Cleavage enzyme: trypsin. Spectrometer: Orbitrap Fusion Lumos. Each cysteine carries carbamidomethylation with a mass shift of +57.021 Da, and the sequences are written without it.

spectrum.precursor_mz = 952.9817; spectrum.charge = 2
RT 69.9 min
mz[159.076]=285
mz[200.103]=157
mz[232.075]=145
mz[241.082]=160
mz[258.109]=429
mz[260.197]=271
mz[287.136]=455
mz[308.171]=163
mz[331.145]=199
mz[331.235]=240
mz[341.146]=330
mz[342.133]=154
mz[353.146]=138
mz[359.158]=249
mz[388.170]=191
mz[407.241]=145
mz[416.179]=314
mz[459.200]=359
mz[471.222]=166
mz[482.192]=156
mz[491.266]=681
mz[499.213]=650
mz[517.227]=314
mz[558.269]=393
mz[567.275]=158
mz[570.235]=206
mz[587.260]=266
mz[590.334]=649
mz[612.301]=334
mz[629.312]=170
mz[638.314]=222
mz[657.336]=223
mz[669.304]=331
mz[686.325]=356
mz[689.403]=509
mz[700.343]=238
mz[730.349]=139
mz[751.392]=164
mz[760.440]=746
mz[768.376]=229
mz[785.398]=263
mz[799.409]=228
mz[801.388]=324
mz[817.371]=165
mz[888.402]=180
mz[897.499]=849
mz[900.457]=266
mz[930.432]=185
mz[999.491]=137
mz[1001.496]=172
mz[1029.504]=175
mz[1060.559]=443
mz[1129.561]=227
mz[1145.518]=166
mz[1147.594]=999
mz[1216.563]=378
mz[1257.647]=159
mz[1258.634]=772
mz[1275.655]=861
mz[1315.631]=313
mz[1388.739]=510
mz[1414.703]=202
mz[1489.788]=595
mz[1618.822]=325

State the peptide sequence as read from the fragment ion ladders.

Neutral mass 1903.949 Da (precursor m/z 952.9817, 2+).

From a start of water plus a proton (19.018), the y ions read from the C-terminal end:
y2 260.197: +241.179 = a gap consistent with K + L/I
y3 331.235: +71.038 = A
y4 491.266: +160.031 = C(+57.02)
y5 590.334: +99.068 = V
y6 689.403: +99.069 = V
y7 760.440: +71.037 = A
y8 897.499: +137.059 = H
y9 1060.559: +163.060 = Y
y10 1147.594: +87.035 = S
y11 1275.655: +128.061 = Q
y12 1388.739: +113.084 = L/I
y13 1489.788: +101.049 = T
y14 1618.822: +129.034 = E
Whole peptide (MH+) minus the last y ion: 286.13 = a gap (residues unknown)

b ions: N-terminus first, starting mass one proton (1.007):
b2 159.076: +158.069 = a gap consistent with A + S, or G + T
b3 287.136: +128.060 = Q
b4 416.179: +129.043 = E
b5 517.227: +101.048 = T
b? 1145.518: +628.291 = a gap (residues unknown)
b? 1216.563: +71.045 = A
b? 1315.631: +99.068 = V
b? 1414.703: +99.072 = V

These steps get as far as <158.069>QETLQSYHAVVCA<241.179>, leaving the gaps open. L = Leu or Ile.

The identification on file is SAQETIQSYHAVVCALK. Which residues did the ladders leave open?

- SA: calculated 158.069, observed 158.069
- LK: calculated 241.179, observed 241.179
Peptide mass: 1903.946 Da (calculated).

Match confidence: 0.99
Annotated peaks:
y10	1147.594
y11	1275.655
y8	897.499
y11-NH3	1258.634
y7	760.440
y4	491.266
b5-H2O	499.213
y5	590.334
y13	1489.788
y12	1388.739
y6	689.403
b3	287.136
y9	1060.559
QE internal	258.109
b11	1216.563
SYHA internal	459.200
b6-H2O	612.301
QET-H2O internal	341.146
y14	1618.822
b4	416.179
b5	517.227
b12	1315.631
b2	159.076
y2	260.197
y16-H2O++	900.457
QET internal	359.158
y3	331.235
b13	1414.703
VCA internal	331.145
b10	1145.518
HAV internal	308.171
y11-H2O	1257.647
AQ internal	200.103
HAVV internal	407.241
CA internal	232.075